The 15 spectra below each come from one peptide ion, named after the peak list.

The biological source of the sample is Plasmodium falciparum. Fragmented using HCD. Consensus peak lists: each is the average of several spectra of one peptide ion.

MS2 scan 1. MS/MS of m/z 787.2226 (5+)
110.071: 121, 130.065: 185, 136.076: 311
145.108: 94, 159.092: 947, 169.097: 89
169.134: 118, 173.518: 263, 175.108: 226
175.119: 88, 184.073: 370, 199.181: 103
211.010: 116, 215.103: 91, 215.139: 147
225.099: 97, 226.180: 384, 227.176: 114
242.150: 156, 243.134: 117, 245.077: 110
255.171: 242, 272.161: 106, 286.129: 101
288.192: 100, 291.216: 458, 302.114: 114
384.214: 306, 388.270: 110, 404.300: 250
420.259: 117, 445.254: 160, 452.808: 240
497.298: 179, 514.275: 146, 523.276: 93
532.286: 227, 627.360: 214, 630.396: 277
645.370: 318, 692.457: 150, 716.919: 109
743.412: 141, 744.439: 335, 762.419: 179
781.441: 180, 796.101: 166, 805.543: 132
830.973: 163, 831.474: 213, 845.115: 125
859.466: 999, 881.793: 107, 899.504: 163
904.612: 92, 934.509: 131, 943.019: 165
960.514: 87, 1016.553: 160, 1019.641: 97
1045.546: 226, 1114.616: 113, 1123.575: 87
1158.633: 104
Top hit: (itraq4)-TAQSIVDWLLQM(ox)TGPVFSHVEGNIEDVLK(itraq4)EK(itraq4)
How sure: 99%
Peak labels: H immonium 110.071, tag ion 145.108, W immonium 159.092, LL-CO internal 199.181, VD internal 215.103, IE-CO internal 215.139, SH internal 225.099, LL internal 227.176, LQ internal 242.150, IE internal 243.134, ED internal 245.077, y(1) 291.216, DW internal 302.114, y(2) 420.259, b(3) 445.254, y(5)++ 452.808, b(4)-H2O 514.275, b(4) 532.286, b(5)-H2O 627.360, b(5) 645.370, y(3) 692.457, y(10)++ 716.919, y(17)+++ 743.412, b(6) 744.439, y(18)+++ 762.419, y(11)++ 781.441, y(19)+++ 796.101, y(4) 805.543, y(12)++ 830.973, a(7) 831.474, y(20)+++ 845.115, b(7) 859.466, y(13)++ 899.504, y(5) 904.612, y(14)-NH3++ 934.509, y(14)++ 943.019, y(15)++ 1016.553, y(6) 1019.641, b(8) 1045.546, y(17)++ 1114.616, b(9) 1158.633

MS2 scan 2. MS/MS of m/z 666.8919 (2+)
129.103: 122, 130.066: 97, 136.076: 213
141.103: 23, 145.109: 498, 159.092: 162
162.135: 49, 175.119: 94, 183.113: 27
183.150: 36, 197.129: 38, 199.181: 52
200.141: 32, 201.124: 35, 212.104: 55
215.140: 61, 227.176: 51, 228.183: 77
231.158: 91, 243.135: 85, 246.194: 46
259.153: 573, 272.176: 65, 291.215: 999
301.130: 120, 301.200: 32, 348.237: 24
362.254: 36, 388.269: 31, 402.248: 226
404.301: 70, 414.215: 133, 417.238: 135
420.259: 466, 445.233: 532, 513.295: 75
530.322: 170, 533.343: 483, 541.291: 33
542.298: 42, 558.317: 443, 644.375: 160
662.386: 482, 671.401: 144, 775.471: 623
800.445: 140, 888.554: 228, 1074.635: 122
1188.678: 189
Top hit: (itraq4)-NWIIEIEK(itraq4)
How sure: 99%
Peak labels: tag ion 145.109, W immonium 159.092, II-CO internal 199.181, IE-CO internal 215.140, II internal 227.176, a(1) 231.158, IE internal 243.135, b(1) 259.153, y(1) 291.215, y(2)-H2O 402.248, a(2) 417.238, y(2) 420.259, b(2) 445.233, a(3) 530.322, y(3) 533.343, b(3)-NH3 541.291, WIIE internal 542.298, b(3) 558.317, y(4)-H2O 644.375, y(4) 662.386, b(4) 671.401, y(5) 775.471, b(5) 800.445, y(6) 888.554, y(7) 1074.635

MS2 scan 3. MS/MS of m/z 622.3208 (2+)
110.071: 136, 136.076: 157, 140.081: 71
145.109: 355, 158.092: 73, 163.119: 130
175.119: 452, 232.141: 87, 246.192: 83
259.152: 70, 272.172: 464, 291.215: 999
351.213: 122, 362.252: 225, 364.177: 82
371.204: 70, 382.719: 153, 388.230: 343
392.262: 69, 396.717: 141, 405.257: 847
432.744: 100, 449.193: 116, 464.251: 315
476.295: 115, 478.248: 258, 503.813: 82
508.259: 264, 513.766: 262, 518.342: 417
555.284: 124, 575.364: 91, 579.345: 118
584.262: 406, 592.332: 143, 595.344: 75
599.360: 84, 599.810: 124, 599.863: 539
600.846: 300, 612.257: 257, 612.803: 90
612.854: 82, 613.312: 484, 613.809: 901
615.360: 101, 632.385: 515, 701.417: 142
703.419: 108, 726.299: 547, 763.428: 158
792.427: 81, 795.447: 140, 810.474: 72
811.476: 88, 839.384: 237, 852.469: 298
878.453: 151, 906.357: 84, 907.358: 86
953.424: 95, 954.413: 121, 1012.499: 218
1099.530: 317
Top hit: (itraq4)-SC(cam)GYNINK(itraq4)
How sure: 99%
Peak labels: Y immonium 136.076, tag ion 145.109, b(1) 232.141, y(1) 291.215, a(2) 364.177, y(2)-NH3 388.230, y(2) 405.257, b(3) 449.193, y(3) 518.342, a(4) 584.262, b(4) 612.257, p-H2O++ 613.312, p-NH3++ 613.809, y(4)-NH3 615.360, y(4) 632.385, b(5) 726.299, y(5) 795.447, b(6) 839.384, y(6) 852.469, b(7) 953.424, y(7) 1012.499

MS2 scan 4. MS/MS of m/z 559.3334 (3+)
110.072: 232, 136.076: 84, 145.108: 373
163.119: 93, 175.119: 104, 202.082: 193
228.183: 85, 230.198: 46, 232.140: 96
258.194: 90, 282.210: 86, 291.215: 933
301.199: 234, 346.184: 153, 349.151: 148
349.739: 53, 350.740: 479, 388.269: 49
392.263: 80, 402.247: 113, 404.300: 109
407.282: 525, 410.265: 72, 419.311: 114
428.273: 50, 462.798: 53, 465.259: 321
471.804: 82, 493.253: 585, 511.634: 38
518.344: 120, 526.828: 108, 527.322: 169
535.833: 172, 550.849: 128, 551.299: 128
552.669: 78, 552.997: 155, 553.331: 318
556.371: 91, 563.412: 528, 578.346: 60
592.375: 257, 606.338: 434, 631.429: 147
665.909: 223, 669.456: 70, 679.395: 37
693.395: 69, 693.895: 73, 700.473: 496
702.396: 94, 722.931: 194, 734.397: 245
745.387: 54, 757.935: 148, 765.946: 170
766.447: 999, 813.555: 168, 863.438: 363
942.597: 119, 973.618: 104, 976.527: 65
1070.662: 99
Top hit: (itraq4)-SNFIQEIHK(itraq4)K(itraq4)
How sure: 99%
Peak labels: H immonium 110.072, tag ion 145.108, b(1) 232.140, y(2)++ 282.210, y(1) 291.215, b(2) 346.184, y(3)++ 350.740, y(4)++ 407.282, HK(itraq4) internal 410.265, y(5)-H2O++ 462.798, a(3) 465.259, y(5)++ 471.804, b(3) 493.253, y(6)-H2O++ 526.828, y(6)-NH3++ 527.322, y(6)++ 535.833, p-H2O+++ 553.331, y(2) 563.412, a(4) 578.346, y(7)++ 592.375, b(4) 606.338, y(8)++ 665.909, b(9)++ 693.395, b(9)++ isotope 693.895, y(3) 700.473, y(9)++ 722.931, b(5) 734.397, y(4) 813.555, b(6) 863.438, y(5) 942.597, b(7) 976.527, y(6) 1070.662

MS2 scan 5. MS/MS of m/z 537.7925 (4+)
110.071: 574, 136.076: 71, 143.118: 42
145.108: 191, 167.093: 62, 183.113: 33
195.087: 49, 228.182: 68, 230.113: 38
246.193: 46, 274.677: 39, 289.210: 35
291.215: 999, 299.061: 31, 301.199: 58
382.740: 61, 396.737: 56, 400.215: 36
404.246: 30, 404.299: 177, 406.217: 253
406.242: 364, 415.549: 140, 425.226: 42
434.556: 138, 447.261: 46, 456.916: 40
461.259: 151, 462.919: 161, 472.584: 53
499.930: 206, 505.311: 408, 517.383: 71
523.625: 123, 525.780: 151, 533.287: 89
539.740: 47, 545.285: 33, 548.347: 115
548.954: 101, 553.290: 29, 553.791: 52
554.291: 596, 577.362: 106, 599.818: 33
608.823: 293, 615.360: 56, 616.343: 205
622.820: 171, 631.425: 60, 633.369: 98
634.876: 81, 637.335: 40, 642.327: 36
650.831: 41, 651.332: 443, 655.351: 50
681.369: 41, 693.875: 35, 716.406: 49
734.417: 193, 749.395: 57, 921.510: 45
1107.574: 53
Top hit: (itraq4)-MK(itraq4)PFEEGHGITQVDK(itraq4)
How sure: 99%
Peak labels: H immonium 110.071, tag ion 145.108, GH-CO internal 167.093, GH internal 195.087, TQ internal 230.113, b(2)++ 274.677, y(1) 291.215, b(4)++ 396.737, GITQ internal 400.215, y(2) 406.242, b(8)+++ 415.549, b(9)+++ 434.556, b(5)++ 461.259, y(3) 505.311, b(6)++ 525.780, p-H2O++++ 533.287, b(7)-H2O++ 545.285, b(2) 548.347, b(7)++ 554.291, y(4)-H2O 615.360, y(4)-NH3 616.343, b(8)++ 622.820, y(4) 633.369, b(9)-H2O++ 642.327, b(9)++ 651.332, y(5)-H2O 716.406, y(5) 734.417, b(11)-H2O++ 749.395, b(5) 921.510, b(7) 1107.574

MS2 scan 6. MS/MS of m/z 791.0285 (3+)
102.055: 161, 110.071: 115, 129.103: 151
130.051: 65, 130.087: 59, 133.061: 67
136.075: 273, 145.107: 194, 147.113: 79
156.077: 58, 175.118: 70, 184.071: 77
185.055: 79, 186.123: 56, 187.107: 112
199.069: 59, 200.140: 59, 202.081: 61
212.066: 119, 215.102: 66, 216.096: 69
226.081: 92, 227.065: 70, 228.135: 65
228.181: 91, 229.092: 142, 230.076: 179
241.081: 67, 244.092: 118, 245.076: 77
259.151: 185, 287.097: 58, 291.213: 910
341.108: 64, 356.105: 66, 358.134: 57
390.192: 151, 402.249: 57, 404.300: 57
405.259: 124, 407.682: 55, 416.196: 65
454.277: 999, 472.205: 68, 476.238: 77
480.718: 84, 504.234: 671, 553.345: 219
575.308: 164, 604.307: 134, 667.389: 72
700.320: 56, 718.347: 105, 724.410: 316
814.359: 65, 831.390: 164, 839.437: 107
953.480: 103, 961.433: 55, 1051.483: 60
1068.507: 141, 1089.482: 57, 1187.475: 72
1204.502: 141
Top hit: (itraq4)-NMNVNNEEDVDNDGNVYK(itraq4)
How sure: 99%
Peak labels: E immonium 102.055, Y immonium 136.075, tag ion 145.107, DV-CO internal 187.107, DN-CO internal 202.081, DV internal 215.102, NE-CO internal 216.096, NE-H2O internal 226.081, ED-H2O internal 227.065, NN internal 229.092, DN internal 230.076, NE internal 244.092, ED internal 245.076, b(1) 259.151, NDG internal 287.097, y(1) 291.213, NNE internal 358.134, b(2) 390.192, y(2) 454.277, a(3) 476.238, b(3) 504.234, y(3) 553.345, y(4) 667.389, b(5)-NH3 700.320, y(5) 724.410, b(6)-NH3 814.359, b(6) 831.390, y(6) 839.437, y(7) 953.480, y(8)-NH3 1051.483, y(8) 1068.507, b(8) 1089.482, b(9)-NH3 1187.475, b(9) 1204.502

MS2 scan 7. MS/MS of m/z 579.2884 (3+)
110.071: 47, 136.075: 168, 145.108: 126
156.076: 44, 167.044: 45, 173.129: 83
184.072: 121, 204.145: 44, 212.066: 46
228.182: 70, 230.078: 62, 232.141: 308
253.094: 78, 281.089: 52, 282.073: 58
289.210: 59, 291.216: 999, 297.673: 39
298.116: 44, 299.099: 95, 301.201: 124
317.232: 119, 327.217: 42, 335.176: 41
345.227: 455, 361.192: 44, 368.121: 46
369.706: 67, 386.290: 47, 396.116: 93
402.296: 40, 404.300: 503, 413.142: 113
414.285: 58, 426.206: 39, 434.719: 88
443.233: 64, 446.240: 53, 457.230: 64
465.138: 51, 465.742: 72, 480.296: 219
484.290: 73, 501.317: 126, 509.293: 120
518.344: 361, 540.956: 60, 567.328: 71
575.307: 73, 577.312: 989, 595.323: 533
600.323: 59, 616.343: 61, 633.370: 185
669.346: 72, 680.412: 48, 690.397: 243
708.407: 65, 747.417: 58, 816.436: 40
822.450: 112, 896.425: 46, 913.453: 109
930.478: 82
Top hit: (itraq4)-SIYSINS(ph)NDNLK(itraq4)
How sure: 99%
Peak labels: Y immonium 136.075, tag ion 145.108, a(1) 204.145, ND internal 230.078, b(1) 232.141, y(1) 291.216, a(2) 317.232, b(2)-H2O 327.217, b(2) 345.227, y(2)-H2O 386.290, y(2) 404.300, y(7)-H3PO4++ 465.742, a(3) 480.296, y(3)-NH3 501.317, y(3) 518.344, a(4) 567.328, b(4)-H2O 577.312, b(4) 595.323, y(4)-NH3 616.343, y(4) 633.370, a(5) 680.412, b(5)-H2O 690.397, b(5) 708.407, y(5) 747.417, y(6)-H3PO4 816.436, b(6) 822.450, y(7)-H3PO4 930.478

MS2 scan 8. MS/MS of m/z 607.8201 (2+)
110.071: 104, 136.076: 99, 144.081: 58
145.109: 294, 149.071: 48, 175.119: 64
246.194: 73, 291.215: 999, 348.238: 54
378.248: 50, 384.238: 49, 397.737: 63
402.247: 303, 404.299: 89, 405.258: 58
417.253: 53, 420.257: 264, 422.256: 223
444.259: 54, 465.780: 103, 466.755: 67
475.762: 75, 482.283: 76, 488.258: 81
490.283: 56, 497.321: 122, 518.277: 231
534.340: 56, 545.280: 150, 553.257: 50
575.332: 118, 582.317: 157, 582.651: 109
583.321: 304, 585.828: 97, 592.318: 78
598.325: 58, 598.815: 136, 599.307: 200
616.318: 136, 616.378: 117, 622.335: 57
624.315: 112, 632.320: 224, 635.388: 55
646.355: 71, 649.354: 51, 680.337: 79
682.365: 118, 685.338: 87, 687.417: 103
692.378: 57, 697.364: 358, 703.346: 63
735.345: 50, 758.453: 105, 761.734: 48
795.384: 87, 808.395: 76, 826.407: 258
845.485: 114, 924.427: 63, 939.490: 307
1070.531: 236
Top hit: (itraq4)-MLENYEK(itraq4)
How sure: 99%
Peak labels: Y immonium 136.076, tag ion 145.109, y(1) 291.215, y(2)-H2O 402.247, y(2) 420.257, a(3) 490.283, b(3) 518.277, y(3) 583.321, p-H2O++ 598.815, p-NH3++ 599.307, b(4) 632.320, y(4)-NH3 680.337, y(4) 697.364, b(5) 795.384, y(5)-H2O 808.395, y(5) 826.407, b(6) 924.427, y(6) 939.490

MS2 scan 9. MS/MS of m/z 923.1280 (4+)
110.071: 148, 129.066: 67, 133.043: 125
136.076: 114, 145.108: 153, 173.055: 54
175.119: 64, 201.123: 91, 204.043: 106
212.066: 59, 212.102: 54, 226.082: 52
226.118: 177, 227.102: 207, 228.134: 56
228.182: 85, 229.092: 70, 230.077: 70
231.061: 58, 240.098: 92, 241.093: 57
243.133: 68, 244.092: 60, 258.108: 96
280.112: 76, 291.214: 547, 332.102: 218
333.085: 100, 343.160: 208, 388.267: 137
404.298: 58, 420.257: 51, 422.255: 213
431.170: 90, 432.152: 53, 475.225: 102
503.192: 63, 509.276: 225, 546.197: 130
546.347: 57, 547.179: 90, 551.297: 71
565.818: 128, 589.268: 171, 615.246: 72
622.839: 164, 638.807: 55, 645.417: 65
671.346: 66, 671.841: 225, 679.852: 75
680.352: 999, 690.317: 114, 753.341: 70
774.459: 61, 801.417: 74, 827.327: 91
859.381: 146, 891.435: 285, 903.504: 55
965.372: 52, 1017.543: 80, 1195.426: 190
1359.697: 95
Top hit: (itraq4)-SENNTC(cam)DDDLEC(cam)FNNPDNDRNDPNEEMK(itraq4)
How sure: 90%
Peak labels: C(cam) immonium 133.043, tag ion 145.108, NP internal 212.102, EN-H2O internal 226.082, NN internal 229.092, DN internal 230.077, DD internal 231.061, LE internal 243.133, EN internal 244.092, y(1) 291.214, y(2) 422.255, b(3) 475.225, y(3) 551.297, b(4) 589.268, y(9)++ 638.807, b(5) 690.317, y(11)++ 753.341, y(13)++ 859.381, y(6) 891.435, b(7) 965.372, b(9) 1195.426

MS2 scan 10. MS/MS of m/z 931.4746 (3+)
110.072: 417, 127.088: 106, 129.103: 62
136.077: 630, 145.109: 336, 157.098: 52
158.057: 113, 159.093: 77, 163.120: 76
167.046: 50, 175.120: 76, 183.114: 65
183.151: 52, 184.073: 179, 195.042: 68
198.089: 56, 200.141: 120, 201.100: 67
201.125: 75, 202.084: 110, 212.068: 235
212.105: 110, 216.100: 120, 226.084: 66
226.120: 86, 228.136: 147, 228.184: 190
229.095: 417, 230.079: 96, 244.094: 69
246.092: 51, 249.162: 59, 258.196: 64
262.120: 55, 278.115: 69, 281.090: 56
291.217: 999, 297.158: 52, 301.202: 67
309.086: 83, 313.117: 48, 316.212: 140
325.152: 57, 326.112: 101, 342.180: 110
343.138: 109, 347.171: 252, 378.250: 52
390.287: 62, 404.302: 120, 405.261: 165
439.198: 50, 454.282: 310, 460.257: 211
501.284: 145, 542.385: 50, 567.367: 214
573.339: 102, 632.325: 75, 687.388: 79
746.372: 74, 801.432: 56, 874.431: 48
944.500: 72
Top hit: (itraq4)-SDILNNNTNNSYIYNNNILYK(itraq4)
How sure: 90%
Peak labels: Y immonium 136.077, tag ion 145.109, y(1) 291.217, LNN internal 342.180, NNN internal 343.138, b(2) 347.171, y(2) 454.282, b(3) 460.257, y(3) 567.367, b(4) 573.339, b(5) 687.388, b(6) 801.432

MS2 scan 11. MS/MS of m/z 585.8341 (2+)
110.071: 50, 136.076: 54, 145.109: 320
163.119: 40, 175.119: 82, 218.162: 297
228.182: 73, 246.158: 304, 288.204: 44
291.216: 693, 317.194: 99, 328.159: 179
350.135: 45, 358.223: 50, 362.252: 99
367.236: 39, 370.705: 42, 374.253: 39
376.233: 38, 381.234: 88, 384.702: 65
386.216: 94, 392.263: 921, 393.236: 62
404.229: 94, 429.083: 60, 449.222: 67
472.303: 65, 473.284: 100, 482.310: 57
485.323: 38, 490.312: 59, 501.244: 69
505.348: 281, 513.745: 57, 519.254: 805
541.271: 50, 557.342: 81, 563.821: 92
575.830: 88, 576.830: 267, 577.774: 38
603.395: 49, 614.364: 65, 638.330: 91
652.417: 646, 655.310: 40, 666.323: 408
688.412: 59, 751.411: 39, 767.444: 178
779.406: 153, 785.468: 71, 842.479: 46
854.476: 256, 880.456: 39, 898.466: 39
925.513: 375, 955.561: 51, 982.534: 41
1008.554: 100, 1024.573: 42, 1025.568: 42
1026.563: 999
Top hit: (itraq4)-TASDFITK(itraq4)
How sure: 99%
Peak labels: tag ion 145.109, a(1) 218.162, b(1) 246.158, y(1) 291.216, b(2) 317.194, SDF internal 350.135, y(2)-H2O 374.253, a(3) 376.233, b(3)-H2O 386.216, y(2) 392.263, b(3) 404.229, b(4)-H2O 501.244, y(3) 505.348, b(4) 519.254, p-H2O++ 576.830, a(5) 638.330, y(4) 652.417, b(5) 666.323, a(6) 751.411, y(5) 767.444, b(6) 779.406, y(6) 854.476, b(7) 880.456, y(7) 925.513

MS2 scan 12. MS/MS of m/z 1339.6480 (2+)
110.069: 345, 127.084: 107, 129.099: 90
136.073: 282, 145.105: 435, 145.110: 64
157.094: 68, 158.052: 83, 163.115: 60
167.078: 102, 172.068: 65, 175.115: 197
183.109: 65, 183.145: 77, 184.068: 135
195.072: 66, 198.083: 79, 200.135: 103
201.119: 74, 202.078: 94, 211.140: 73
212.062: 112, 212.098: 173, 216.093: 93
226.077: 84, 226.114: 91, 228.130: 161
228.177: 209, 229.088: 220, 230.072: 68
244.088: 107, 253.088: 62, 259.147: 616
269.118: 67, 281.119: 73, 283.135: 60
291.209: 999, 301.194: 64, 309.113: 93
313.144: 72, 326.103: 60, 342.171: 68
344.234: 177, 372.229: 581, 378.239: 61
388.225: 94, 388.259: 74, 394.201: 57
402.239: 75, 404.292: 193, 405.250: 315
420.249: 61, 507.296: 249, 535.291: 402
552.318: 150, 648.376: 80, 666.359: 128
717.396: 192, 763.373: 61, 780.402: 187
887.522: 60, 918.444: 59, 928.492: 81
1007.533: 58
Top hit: (itraq4)-NIYLS(ph)PNISANEMNINNFNK(itraq4)
How sure: 98%
Peak labels: Y immonium 136.073, tag ion 145.105, IS-H2O internal 183.109, NI-CO internal 200.135, IS internal 201.119, PN internal 212.098, NE-CO internal 216.093, NE-H2O internal 226.077, NI internal 228.130, NN internal 229.088, NE internal 244.088, b(1) 259.147, y(1) 291.209, NIN internal 342.171, a(2) 344.234, b(2) 372.229, y(2)-NH3 388.225, y(2) 405.250, a(3) 507.296, b(3) 535.291, y(3) 552.318, b(4) 648.376, y(4) 666.359, b(5)-H3PO4 717.396, y(5)-NH3 763.373, y(5) 780.402, b(7)-H3PO4 928.492, y(7) 1007.533

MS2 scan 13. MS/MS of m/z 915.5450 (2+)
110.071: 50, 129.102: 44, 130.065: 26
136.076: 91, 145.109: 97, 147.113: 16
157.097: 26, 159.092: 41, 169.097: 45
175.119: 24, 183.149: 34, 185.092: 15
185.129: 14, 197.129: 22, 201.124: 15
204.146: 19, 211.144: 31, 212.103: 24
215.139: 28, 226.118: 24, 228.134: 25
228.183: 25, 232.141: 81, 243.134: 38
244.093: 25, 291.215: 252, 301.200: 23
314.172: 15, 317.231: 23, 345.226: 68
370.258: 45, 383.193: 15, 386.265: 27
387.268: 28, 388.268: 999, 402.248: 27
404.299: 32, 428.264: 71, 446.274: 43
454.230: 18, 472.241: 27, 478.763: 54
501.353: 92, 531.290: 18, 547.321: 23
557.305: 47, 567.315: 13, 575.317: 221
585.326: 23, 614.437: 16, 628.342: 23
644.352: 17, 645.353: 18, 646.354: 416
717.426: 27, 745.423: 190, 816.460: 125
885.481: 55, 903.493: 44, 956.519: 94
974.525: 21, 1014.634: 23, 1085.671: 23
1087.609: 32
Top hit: (itraq4)-SITEAVASALEIIPK(itraq4)
How sure: 99%
Peak labels: tag ion 145.109, IP-CO internal 183.149, AL internal 185.129, IT-H2O internal 197.129, a(1) 204.146, IP internal 211.144, IT internal 215.139, b(1) 232.141, LE internal 243.134, y(1) 291.215, ALE internal 314.172, a(2) 317.231, b(2) 345.226, y(2)-H2O 370.258, y(2) 388.268, b(3)-H2O 428.264, b(3) 446.274, y(3) 501.353, a(4) 547.321, b(4)-H2O 557.305, b(4) 575.317, y(4) 614.437, b(5)-H2O 628.342, b(5) 646.354, a(6) 717.426, b(6) 745.423, b(7) 816.460, b(8)-H2O 885.481, b(8) 903.493, b(9)-H2O 956.519, b(9) 974.525, y(8) 1014.634, y(9) 1085.671, b(10) 1087.609

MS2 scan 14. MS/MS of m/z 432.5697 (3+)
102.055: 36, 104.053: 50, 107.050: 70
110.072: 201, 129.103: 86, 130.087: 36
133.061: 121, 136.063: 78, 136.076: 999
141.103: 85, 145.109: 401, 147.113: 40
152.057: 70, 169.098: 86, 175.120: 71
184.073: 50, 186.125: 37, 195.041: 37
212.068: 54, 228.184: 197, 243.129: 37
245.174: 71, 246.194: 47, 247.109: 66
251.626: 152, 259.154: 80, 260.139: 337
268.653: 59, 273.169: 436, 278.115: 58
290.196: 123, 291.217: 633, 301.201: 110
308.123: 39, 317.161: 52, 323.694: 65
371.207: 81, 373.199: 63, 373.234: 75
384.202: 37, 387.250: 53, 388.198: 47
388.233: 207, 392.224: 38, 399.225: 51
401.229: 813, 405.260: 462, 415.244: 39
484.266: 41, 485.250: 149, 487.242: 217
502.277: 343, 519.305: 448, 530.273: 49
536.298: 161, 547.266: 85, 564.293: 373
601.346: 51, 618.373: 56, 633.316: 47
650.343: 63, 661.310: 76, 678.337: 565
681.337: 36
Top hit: (itraq4)-QQYNVNNK(itraq4)
How sure: 99%
Peak labels: Y immonium 136.076, tag ion 145.109, a(1) 245.174, b(1) 273.169, YN internal 278.115, y(1) 291.217, a(2) 373.234, b(2)-NH3 384.202, y(2)-H2O 387.250, y(2)-NH3 388.233, b(2) 401.229, y(2) 405.260, y(3)-NH3 502.277, y(3) 519.305, a(3) 536.298, b(3)-NH3 547.266, b(3) 564.293, y(4)-NH3 601.346, y(4) 618.373, a(4) 650.343, b(4)-NH3 661.310, b(4) 678.337

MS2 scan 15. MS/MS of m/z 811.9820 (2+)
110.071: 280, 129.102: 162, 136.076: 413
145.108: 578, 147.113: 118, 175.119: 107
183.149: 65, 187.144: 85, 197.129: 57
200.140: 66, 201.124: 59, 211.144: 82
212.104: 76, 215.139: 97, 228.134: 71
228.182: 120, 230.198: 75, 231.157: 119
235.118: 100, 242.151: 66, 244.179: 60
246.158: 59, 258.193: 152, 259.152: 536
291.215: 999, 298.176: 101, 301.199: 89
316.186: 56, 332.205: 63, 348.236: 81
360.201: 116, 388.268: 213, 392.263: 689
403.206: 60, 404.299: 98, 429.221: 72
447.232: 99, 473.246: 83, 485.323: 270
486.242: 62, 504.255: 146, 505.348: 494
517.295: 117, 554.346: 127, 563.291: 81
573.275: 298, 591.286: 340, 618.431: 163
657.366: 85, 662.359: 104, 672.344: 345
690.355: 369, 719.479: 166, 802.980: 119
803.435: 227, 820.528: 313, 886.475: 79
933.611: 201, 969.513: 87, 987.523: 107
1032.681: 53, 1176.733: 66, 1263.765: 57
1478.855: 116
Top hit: (itraq4)-NTSGSVITTILTK(itraq4)
How sure: 99%
Peak labels: tag ion 145.108, IT-CO internal 187.144, IT-H2O internal 197.129, IT internal 215.139, a(1) 231.157, b(1) 259.152, y(1) 291.215, ITT-H2O internal 298.176, ITT internal 316.186, a(2) 332.205, b(2) 360.201, y(2) 392.263, b(3)-H2O 429.221, b(3) 447.232, b(4)-H2O 486.242, b(4) 504.255, y(3) 505.348, a(5) 563.291, b(5)-H2O 573.275, b(5) 591.286, y(4) 618.431, a(6) 662.359, b(6)-H2O 672.344, b(6) 690.355, y(5) 719.479, p-H2O++ 802.980, b(7) 803.435, y(6) 820.528, b(8)-H2O 886.475, y(7) 933.611, b(9)-H2O 987.523, y(8) 1032.681, y(10) 1176.733, y(11) 1263.765